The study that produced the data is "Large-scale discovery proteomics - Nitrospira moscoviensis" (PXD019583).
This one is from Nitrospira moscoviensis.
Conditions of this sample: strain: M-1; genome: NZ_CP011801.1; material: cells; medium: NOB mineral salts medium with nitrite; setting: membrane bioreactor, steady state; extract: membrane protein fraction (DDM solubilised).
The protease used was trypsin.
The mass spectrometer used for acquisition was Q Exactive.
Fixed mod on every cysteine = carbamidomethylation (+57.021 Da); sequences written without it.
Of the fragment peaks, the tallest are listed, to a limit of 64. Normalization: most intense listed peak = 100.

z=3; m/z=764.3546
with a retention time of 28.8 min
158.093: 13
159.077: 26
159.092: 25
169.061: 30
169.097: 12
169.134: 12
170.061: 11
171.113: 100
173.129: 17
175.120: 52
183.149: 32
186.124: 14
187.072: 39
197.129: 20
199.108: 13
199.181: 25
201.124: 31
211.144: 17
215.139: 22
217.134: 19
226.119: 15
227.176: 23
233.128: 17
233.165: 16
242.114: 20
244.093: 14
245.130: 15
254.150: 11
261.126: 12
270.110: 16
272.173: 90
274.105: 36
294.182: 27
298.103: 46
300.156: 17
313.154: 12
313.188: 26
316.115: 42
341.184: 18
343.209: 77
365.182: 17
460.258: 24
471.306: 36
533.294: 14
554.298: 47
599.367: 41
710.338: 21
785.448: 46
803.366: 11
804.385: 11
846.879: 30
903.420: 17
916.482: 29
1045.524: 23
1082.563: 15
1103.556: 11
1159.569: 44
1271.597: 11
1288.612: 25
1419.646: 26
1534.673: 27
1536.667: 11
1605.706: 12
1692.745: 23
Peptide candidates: {"AVEGEISADMENEMWQKAPR": "99%"}
PTMs: none; Chemical formula: C96H151N27O34S2; Calculated mass: 2290.0358 Da; Mass error: +2.7 ppm; Protein match: Putative Nitrite oxidoreductase, cytochrome c containing membrane subunit (NITMOv2_3640, A0A0K2GHE3); Protein's organism: Nitrospira moscoviensis; Observed mass: 2290.042 Da; Order taken from the database: A1-V2, G4-E5
Annotation: 175.120: y1; 272.173: y2; 343.209: y3; 471.306: y4; 599.367: y5; 785.448: y6; 916.482: y7; 1045.524: y8; 1159.569: y9; 1288.612: y10; 1419.646: y11; 710.338: y11^2; 1534.673: y12; 1605.706: y13; 803.366: y13^2; 1692.745: y14; 846.879: y14^2; 903.420: y15^2; 171.113: b2; 300.156: b3; 158.093: y1-NH3; 1271.597: y10-NH3; 159.077: internal-SA; 169.061: internal-EG-H2O; 169.097: internal-AP; 173.129: internal-IS-CO; 187.072: internal-EG; 201.124: internal-IS; 244.093: internal-EN; 274.105: internal-SAD; 298.103: internal-EGE-H2O; 316.115: internal-EGE; 159.092: W immonium